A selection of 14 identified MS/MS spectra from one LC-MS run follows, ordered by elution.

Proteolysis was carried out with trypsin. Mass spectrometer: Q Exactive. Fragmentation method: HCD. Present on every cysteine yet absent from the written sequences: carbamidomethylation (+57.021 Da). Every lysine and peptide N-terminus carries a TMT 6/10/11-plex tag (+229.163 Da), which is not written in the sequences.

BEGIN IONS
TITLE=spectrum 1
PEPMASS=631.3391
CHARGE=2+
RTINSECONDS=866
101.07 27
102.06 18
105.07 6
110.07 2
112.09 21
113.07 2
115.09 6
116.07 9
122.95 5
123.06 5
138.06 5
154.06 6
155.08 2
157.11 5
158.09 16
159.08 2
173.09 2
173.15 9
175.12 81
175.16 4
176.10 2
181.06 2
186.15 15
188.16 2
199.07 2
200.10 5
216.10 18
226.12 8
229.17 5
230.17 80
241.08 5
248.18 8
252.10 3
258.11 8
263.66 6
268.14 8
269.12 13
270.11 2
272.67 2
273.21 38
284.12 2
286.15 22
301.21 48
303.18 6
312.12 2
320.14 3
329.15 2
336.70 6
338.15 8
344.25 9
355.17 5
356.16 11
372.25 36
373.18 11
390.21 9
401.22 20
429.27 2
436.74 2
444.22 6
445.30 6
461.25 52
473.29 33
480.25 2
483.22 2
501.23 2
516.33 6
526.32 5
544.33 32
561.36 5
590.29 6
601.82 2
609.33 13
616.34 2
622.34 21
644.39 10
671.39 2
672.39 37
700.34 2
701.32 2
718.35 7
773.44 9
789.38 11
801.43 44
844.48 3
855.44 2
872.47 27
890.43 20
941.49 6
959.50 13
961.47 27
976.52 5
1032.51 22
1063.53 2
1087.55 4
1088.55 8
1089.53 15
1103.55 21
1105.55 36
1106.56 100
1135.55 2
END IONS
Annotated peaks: 101.07: Imm-Q; 102.06: Imm-E; 112.09: Imm-R-NH3; 155.08: internal-AT-H2O; 157.11: y1-H2O; 158.09: y1-NH3; 159.08: internal-AS; 173.09: internal-AT; 175.12: y1; 200.10: internal-AQ; 216.10: internal-SQ; 230.17: tag ion; 258.11: internal-QE; 273.21: a1; 286.15: y2-NH3; 301.21: b1; 303.18: y2; 329.15: internal-AQE; 344.25: a2; 372.25: b2; 373.18: y3-NH3; 390.21: y3; 444.22: y4-NH3; 445.30: a3; 461.25: y4; 473.29: b3; 516.33: a4; 526.32: b4-H2O; 544.33: b4; 590.29: y5; 622.34: precursor-H2O^2; 644.39: a5; 672.39: b5; 700.34: y6-H2O; 701.32: y6-NH3; 718.35: y6; 773.44: a6; 789.38: y7; 801.43: b6; 844.48: a7; 855.44: b7-NH3; 872.47: b7; 890.43: y8; 941.49: b8-H2O; 959.50: b8; 961.47: y9; 1087.55: b9
Sequences that fit:
1. AATAQEASQR 99%
Observed mass: 1260.664 Da

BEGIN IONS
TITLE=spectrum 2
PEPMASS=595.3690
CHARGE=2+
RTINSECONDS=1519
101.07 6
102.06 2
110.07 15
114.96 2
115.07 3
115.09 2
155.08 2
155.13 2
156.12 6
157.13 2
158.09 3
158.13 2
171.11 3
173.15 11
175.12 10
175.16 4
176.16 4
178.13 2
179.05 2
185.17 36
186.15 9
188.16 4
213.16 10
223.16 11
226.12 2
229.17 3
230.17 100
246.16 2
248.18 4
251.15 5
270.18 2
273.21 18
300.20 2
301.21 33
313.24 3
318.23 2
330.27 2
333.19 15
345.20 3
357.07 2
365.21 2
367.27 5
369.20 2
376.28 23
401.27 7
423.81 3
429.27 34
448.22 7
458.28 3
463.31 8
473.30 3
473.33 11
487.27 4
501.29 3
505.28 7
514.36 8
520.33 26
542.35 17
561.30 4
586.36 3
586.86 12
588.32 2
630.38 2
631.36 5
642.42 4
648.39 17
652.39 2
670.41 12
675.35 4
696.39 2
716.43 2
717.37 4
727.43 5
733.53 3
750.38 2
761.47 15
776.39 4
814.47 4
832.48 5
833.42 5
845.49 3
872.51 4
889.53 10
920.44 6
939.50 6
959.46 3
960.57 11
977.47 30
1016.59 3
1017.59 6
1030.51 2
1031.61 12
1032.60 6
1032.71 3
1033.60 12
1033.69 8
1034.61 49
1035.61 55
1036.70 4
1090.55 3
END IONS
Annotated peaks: 101.07: Imm-Q; 230.17: tag ion; 273.21: a1; 301.21: b1; 376.28: y1; 401.27: a2; 429.27: b2; 463.31: y2; 514.36: a3; 520.33: y3; 542.35: b3; 586.36: precursor-H2O^2; 586.86: precursor-NH3^2; 630.38: y4-H2O; 631.36: y4-NH3; 642.42: a4; 648.39: y4; 670.41: b4; 727.43: b5; 761.47: y5; 814.47: b6; 872.51: y6-NH3; 889.53: y6
Sequences that fit:
1. AQLQGSK 99%
Observed mass: 1188.723 Da

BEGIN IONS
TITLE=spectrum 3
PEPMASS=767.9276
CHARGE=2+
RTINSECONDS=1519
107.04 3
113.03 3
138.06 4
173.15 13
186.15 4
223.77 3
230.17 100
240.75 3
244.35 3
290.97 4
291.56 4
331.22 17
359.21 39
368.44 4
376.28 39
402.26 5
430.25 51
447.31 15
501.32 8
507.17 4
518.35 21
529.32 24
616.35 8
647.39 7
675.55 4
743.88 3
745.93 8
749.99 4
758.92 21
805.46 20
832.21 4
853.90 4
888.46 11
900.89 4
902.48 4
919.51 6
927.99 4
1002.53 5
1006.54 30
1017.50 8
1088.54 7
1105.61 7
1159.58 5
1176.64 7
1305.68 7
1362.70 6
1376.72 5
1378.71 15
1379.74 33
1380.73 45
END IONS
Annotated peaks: 230.17: tag ion; 331.22: a1; 359.21: b1; 376.28: y1; 402.26: a2; 430.25: b2; 447.31: y2; 501.32: a3; 518.35: y3; 529.32: b3; 616.35: b4; 647.39: y4; 758.92: precursor-H2O^2; 805.46: y6; 888.46: b7; 902.48: y7-NH3; 919.51: y7; 1006.54: y8; 1017.50: b8; 1088.54: b9; 1105.61: y9; 1159.58: b10; 1176.64: y10
Sequences that fit:
1. EAVSNGTEAAK 99%
Observed mass: 1533.841 Da

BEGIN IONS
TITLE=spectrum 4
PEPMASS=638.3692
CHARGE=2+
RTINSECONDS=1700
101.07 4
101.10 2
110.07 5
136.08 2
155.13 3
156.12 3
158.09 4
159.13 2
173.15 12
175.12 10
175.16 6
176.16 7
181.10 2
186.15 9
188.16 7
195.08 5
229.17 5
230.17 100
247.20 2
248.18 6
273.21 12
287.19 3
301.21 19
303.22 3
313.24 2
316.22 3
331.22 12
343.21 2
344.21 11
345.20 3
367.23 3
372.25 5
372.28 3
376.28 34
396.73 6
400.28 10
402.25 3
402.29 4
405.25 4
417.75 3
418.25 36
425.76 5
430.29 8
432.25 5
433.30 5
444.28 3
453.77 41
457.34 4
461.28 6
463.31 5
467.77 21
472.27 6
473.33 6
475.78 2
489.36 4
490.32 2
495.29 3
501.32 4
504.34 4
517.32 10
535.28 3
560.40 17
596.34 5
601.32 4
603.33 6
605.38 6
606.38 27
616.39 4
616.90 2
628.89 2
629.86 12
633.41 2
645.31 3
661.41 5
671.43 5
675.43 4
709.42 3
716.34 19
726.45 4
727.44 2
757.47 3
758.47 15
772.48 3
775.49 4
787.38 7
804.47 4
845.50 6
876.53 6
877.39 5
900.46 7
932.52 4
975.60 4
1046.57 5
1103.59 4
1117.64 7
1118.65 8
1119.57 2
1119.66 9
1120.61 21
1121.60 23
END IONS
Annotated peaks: 101.07: Imm-Q; 230.17: tag ion; 316.22: a1; 344.21: b1; 376.28: y1; 444.28: a2; 472.27: b2; 489.36: y2; 560.40: y3; 601.32: b3; 629.86: precursor-NH3^2; 675.43: y4; 716.34: b4; 787.38: b5; 804.47: y5; 900.46: b6; 932.52: y6
Sequences that fit:
1. NQEDALK 99%
Observed mass: 1274.724 Da

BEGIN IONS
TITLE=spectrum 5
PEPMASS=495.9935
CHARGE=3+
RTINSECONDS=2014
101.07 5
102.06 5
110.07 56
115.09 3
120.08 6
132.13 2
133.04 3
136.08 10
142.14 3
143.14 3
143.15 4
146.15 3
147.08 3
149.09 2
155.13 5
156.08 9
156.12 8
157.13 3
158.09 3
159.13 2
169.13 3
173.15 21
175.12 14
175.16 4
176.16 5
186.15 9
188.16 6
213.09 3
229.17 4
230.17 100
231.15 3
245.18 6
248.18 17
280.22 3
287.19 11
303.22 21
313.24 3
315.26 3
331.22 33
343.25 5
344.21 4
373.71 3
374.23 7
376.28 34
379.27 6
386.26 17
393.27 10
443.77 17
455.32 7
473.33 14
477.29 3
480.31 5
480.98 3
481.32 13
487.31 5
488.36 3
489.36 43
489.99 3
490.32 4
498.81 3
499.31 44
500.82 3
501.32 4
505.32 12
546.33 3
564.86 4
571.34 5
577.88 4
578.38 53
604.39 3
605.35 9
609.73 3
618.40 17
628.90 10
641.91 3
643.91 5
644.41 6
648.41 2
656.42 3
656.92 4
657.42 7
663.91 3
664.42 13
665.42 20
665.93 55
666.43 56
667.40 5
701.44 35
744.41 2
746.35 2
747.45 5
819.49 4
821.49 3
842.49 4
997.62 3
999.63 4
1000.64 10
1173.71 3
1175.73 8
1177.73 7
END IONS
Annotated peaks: 230.17: tag ion; 245.18: y2^2; 303.22: a1; 331.22: b1; 376.28: y1; 393.27: b3^2; 489.36: y2; 489.99: precursor-H2O^3; 490.32: precursor-H2O^3 13C; 499.31: b5^2; 578.38: y6^2; 604.39: y3; 667.40: internal-PKPD; 701.44: y4
Sequences that fit:
1. TPKPDLK 95%
Observed mass: 1484.959 Da

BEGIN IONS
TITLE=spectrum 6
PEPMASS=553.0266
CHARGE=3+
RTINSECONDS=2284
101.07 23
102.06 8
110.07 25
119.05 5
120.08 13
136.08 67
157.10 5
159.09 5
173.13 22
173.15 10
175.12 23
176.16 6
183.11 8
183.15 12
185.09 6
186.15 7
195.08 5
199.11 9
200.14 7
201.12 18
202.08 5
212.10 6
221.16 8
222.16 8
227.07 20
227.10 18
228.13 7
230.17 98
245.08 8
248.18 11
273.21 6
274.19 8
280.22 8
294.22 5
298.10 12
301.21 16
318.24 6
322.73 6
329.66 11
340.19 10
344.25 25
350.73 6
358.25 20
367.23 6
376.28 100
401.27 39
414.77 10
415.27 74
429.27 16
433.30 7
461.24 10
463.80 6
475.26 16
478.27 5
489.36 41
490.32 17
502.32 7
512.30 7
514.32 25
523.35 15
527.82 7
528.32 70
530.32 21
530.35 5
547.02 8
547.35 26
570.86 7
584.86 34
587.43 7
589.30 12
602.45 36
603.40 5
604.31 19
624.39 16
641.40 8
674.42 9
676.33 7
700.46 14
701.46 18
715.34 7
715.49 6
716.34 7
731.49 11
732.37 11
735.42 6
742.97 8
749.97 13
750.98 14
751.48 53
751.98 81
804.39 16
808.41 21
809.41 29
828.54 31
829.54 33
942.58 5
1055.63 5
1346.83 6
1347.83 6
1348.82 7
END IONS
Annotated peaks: 102.06: Imm-E; 230.17: tag ion; 294.22: b1^2; 322.73: b2^2; 340.19: internal-PEL; 358.25: b3^2; 376.28: y1; 414.77: y5^2; 415.27: b4^2; 463.80: b5^2; 489.36: y2; 528.32: b6^2; 547.02: precursor-H2O^3; 547.35: precursor-NH3^3; 584.86: b7^2; 587.43: b1; 602.45: y3; 641.40: b8^2; 715.49: b3; 731.49: y4; 828.54: y5; 829.54: b4; 942.58: y6; 1055.63: b6
Sequences that fit:
1. KGANPELIK 99%
Observed mass: 1656.058 Da
Probably co-isolated: AQTYDLQESNVR (3+, m/z 551.62): 175.12: y1; 274.19: y2; 429.27: b2; 475.26: y4; 530.32: b3; 604.31: y5; 732.37: y6; 808.41: b5

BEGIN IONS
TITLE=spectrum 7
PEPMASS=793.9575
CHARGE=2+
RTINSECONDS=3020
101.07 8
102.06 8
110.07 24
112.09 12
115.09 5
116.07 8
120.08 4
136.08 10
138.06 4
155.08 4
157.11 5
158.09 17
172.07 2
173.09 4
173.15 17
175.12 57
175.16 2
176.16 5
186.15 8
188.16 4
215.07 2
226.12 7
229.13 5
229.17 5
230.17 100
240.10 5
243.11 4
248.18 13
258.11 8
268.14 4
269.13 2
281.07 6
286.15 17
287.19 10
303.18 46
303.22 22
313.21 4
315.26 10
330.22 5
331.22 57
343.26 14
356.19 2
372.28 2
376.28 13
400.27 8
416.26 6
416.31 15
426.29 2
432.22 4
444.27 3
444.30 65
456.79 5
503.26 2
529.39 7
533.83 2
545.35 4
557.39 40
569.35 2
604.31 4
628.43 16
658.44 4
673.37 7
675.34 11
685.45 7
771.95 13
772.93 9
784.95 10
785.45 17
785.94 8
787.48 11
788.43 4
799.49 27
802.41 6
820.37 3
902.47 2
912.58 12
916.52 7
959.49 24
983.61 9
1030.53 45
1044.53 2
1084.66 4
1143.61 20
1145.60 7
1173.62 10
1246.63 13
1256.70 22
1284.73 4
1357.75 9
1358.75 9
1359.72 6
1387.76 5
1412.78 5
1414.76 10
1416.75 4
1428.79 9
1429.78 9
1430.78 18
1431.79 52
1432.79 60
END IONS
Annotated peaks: 102.06: Imm-E; 112.09: Imm-R-NH3; 155.08: internal-AT-H2O; 157.11: y1-H2O; 158.09: y1-NH3; 172.07: internal-GN; 173.09: internal-AT; 175.12: y1; 229.13: y2-NH3; 230.17: tag ion; 240.10: internal-AEG-H2O; 243.11: internal-AGN; 258.11: internal-AEG; 286.15: y3-NH3; 303.18: y3; 303.22: a1; 331.22: b1; 356.19: internal-IAGN; 416.31: a2; 426.29: b2-H2O; 432.22: y4; 444.30: b2; 503.26: y5; 529.39: a3; 557.39: b3; 604.31: y6; 628.43: b4; 675.34: y7; 685.45: b5; 784.95: precursor-H2O^2; 785.45: precursor-NH3^2; 788.43: y8; 799.49: b6; 902.47: y9; 912.58: b7; 959.49: y10; 983.61: b8; 1030.53: y11; 1084.66: b9; 1143.61: y12; 1256.70: y13; 1284.73: b11
Sequences that fit:
1. TLIAGNIATAEGAR 99%
Observed mass: 1585.900 Da
Probably co-isolated: LTTLEEQEIQR (2+, m/z 794.94): 416.26: y3; 545.35: b3; 658.44: b4; 673.37: y5; 787.48: b5; 802.41: y6; 916.52: b6; 1044.53: y8; 1173.62: b8; 1246.63: y10; 1414.76: b10

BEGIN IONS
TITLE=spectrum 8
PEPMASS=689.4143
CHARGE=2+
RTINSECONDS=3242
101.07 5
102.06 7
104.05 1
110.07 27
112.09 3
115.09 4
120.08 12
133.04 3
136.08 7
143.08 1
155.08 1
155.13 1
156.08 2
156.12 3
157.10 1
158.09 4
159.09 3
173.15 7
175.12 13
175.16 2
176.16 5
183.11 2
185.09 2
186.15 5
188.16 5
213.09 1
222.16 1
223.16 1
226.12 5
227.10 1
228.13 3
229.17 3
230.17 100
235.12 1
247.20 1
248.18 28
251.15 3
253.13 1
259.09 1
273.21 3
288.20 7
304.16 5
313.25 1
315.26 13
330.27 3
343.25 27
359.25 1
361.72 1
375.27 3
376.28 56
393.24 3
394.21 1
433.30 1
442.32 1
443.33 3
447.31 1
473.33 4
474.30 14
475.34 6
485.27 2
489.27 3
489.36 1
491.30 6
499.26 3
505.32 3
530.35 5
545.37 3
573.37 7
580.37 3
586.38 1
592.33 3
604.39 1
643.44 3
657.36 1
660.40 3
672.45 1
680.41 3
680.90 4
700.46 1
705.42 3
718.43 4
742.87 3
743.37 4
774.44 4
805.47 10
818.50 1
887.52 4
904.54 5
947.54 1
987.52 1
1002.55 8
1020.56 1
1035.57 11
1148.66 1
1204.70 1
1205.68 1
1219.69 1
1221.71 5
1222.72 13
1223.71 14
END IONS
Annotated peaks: 104.05: Imm-M; 230.17: tag ion; 315.26: a1; 343.25: b1; 359.25: y1-NH3; 376.28: y1; 474.30: b2; 491.30: y2; 545.37: a3; 573.37: b3; 586.38: y3-H2O; 604.39: y3; 660.40: b4; 680.41: precursor-H2O^2; 680.90: precursor-NH3^2; 718.43: y4; 774.44: b5; 805.47: y5; 887.52: b6; 904.54: y6; 1002.55: b7; 1035.57: y7
Sequences that fit:
1. IMVSNLDK 99%
Observed mass: 1376.814 Da

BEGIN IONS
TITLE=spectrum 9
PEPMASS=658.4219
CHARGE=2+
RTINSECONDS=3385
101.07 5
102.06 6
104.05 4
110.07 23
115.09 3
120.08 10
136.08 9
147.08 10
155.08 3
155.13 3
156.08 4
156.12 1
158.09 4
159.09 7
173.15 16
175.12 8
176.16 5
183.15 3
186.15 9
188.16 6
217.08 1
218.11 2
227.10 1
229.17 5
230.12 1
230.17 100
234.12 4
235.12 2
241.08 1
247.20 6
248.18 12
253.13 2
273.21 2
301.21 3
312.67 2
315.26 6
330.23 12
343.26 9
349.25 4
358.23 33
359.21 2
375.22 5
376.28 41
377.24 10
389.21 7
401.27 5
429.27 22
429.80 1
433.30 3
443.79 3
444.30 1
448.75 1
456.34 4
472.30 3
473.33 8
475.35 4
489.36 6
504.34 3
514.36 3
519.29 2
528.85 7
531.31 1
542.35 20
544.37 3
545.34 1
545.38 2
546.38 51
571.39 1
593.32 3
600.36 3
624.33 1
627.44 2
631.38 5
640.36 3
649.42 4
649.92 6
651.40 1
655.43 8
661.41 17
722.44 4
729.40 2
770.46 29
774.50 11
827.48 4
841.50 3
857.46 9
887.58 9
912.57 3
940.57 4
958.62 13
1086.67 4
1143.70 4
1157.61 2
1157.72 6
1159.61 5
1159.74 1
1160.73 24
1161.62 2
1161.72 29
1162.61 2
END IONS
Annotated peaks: 101.07: Imm-Q; 230.17: tag ion; 330.23: a1; 358.23: b1; 376.28: y1; 401.27: a2; 429.27: b2; 489.36: y2; 514.36: a3; 542.35: b3; 546.38: y3; 627.44: a4; 649.42: precursor-H2O^2; 649.92: precursor-NH3^2; 655.43: b4; 661.41: y4; 770.46: b5; 774.50: y5; 827.48: b6; 887.58: y6; 940.57: b7; 958.62: y7
Sequences that fit:
1. QALIDGLK 99%
Observed mass: 1314.829 Da

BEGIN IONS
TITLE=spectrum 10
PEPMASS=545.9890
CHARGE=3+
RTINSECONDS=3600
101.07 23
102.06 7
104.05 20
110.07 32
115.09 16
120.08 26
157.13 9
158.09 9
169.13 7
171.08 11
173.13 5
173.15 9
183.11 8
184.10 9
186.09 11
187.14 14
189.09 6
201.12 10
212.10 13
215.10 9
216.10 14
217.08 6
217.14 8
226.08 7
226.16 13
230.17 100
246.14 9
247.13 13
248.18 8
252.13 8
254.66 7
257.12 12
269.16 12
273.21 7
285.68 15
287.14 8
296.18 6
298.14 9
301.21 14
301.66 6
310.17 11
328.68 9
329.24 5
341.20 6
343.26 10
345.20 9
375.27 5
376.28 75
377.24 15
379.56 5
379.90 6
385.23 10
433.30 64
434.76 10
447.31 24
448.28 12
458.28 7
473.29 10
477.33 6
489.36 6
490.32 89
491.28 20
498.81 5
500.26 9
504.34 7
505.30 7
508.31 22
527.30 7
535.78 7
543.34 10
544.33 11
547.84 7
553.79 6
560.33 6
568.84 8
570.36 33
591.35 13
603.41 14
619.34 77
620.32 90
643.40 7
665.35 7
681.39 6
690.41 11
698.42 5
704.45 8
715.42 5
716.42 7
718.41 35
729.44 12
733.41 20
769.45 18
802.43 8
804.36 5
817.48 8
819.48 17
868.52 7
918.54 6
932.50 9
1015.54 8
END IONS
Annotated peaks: 101.07: Imm-Q; 120.08: Imm-F; 230.17: tag ion; 376.28: y1; 377.24: b1; 473.29: y2-NH3; 490.32: y2; 491.28: b2; 591.35: a3; 603.41: y3; 619.34: b3; 690.41: a4; 704.45: y4; 718.41: b4; 817.48: b5; 819.48: y5; 918.54: y6; 932.50: b6; 1015.54: b7-H2O
Sequences that fit:
1. FNQVVDTINK 99%
Observed mass: 1634.945 Da

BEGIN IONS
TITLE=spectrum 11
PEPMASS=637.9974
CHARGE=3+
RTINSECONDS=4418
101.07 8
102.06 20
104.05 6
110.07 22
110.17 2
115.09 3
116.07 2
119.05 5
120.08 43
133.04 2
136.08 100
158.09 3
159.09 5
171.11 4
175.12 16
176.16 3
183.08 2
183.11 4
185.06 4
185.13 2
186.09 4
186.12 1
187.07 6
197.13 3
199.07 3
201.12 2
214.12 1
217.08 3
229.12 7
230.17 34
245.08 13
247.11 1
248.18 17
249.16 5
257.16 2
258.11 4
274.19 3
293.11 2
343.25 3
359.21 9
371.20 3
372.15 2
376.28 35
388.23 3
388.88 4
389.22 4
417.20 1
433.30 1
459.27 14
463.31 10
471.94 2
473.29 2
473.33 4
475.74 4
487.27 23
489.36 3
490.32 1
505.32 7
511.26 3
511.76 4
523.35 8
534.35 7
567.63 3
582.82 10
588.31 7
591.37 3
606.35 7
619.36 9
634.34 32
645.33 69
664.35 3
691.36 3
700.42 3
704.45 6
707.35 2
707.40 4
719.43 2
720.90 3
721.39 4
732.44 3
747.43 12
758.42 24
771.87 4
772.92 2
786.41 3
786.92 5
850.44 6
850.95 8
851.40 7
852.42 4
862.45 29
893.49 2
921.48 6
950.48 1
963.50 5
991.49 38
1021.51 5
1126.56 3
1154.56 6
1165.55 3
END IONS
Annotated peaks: 101.07: Imm-Q; 102.06: Imm-E; 120.08: Imm-F; 136.08: Imm-Y; 158.09: y1-NH3; 171.11: internal-IG; 175.12: y1; 186.09: internal-AN; 186.12: internal-NV-CO; 187.07: internal-GE; 201.12: internal-ID-CO; 214.12: internal-NV; 217.08: internal-DE-CO; 229.12: internal-ID; 230.17: tag ion; 245.08: internal-DE; 257.16: y2-NH3; 258.11: internal-GEA; 274.19: y2; 293.11: internal-EY; 359.21: b1; 371.20: y3-NH3; 372.15: internal-GEAN; 388.23: y3; 389.22: internal-QFI; 459.27: y4; 487.27: b2; 588.31: y5; 606.35: a3; 634.34: b3; 645.33: y6; 719.43: a4; 747.43: b4; 758.42: y7; 862.45: b5; 921.48: y8; 963.50: a6; 991.49: b6; 1126.56: a7; 1154.56: b7; 1165.55: y10
Sequences that fit:
1. EQFIDEYIGEANVR 99%
Observed mass: 1910.970 Da

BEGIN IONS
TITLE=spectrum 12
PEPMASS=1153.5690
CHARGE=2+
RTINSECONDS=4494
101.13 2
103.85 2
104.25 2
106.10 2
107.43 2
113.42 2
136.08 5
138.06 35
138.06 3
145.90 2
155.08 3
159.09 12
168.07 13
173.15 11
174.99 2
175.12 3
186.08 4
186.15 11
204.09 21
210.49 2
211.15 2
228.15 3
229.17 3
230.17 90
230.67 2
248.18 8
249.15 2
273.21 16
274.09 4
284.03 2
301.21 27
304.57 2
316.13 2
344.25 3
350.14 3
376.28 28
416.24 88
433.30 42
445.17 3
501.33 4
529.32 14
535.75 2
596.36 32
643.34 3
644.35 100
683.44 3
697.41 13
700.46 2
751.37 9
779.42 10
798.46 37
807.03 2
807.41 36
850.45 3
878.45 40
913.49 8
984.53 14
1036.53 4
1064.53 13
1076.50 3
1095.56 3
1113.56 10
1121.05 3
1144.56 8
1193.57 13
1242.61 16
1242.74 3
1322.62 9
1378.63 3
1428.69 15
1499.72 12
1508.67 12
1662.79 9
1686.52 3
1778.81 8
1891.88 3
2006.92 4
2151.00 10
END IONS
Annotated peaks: 136.08: Imm-Y; 159.09: Imm-W; 230.17: tag ion; 273.21: a1; 301.21: b1; 316.13: internal-WE; 350.14: internal-DYA; 376.28: y1; 416.24: b2; 433.30: y2; 445.17: internal-WEE; 501.33: a3; 529.32: b3; 596.36: y3; 644.35: b4; 697.41: y4; 779.42: a5; 798.46: y5; 807.41: b5; 850.45: a6; 878.45: b6; 913.49: y6; 984.53: y7; 1036.53: a7; 1064.53: b7; 1095.56: y8-H2O; 1113.56: y8; 1144.56: precursor-H2O^2; 1193.57: b8; 1242.61: y9; 1322.62: b9; 1428.69: y10; 1499.72: y11; 1508.67: b11; 1662.79: y12
Sequences that fit:
1. ADIDYAWEEADTTYGK 99%
Observed mass: 2305.123 Da

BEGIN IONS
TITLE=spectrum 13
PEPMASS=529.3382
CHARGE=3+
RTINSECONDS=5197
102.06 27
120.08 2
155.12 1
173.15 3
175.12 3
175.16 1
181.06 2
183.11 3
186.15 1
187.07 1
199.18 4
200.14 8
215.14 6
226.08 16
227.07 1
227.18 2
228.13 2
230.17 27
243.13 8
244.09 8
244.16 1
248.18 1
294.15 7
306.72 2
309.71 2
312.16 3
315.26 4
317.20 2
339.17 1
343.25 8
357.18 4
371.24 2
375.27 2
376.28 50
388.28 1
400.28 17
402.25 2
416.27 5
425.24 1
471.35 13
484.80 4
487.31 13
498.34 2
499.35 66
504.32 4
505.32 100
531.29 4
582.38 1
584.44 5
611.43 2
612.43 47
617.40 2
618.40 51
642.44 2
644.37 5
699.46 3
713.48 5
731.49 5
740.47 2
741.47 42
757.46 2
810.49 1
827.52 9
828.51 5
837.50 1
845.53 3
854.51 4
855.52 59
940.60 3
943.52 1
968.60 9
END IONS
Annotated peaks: 102.06: Imm-E; 199.18: internal-LL-CO; 200.14: internal-NL-CO; 215.14: internal-IE-CO; 226.08: internal-EN-H2O; 227.18: internal-LL; 228.13: internal-NL; 230.17: tag ion; 243.13: internal-IE; 244.09: internal-EN; 244.16: y2-H2O^2; 309.71: y3^2; 315.26: a1; 339.17: internal-IEN-H2O; 343.25: b1; 357.18: internal-IEN; 376.28: y1; 400.28: b2; 471.35: a3; 487.31: y2-H2O; 499.35: b3; 505.32: y2; 584.44: a4; 612.43: b4; 618.40: y3; 713.48: y4-H2O; 731.49: y4; 741.47: b5; 827.52: y5-H2O; 828.51: y5-NH3; 837.50: b6-H2O; 845.53: y5; 855.52: b6; 940.60: a7; 968.60: b7
Sequences that fit:
1. IGVIENLLEK 99%
Observed mass: 1584.993 Da
Probably co-isolated: SVLIGEILEQVR (3+, m/z 528.99): 175.12: y1; 402.25: y3; 416.27: b2; 531.29: y4; 642.44: b4; 644.37: y5; 699.46: b5; 757.46: y6

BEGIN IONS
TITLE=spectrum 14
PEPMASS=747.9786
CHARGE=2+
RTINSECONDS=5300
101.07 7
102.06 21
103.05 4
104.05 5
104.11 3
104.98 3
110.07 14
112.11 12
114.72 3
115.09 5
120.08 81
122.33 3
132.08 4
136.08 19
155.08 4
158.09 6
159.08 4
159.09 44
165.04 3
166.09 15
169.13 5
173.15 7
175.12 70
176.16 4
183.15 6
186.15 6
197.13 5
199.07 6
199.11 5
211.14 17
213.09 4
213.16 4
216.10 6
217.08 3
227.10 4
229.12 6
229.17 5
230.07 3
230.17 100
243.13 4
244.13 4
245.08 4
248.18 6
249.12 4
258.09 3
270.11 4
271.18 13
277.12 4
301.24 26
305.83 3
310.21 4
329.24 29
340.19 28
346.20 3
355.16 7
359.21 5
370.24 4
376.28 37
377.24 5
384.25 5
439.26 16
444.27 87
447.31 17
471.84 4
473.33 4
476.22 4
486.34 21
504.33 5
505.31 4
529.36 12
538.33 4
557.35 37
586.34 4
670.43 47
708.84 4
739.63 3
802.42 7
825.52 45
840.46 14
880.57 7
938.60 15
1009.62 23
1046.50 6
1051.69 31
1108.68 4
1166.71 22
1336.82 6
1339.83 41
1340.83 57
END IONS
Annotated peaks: 102.06: Imm-E; 158.09: y1-NH3; 175.12: y1; 230.17: tag ion; 271.18: y2-NH3; 301.24: a1; 329.24: b1; 340.19: internal-PLE; 370.24: y3-NH3; 439.26: internal-DIIP; 444.27: b2; 486.34: y4; 529.36: a3; 538.33: internal-PLEVV; 557.35: b3; 670.43: b4; 825.52: y7; 880.57: b6; 938.60: y8; 1009.62: b7; 1051.69: y9; 1108.68: b8; 1166.71: y10
Sequences that fit:
1. VDIIPLEVVLR 99%
Observed mass: 1493.943 Da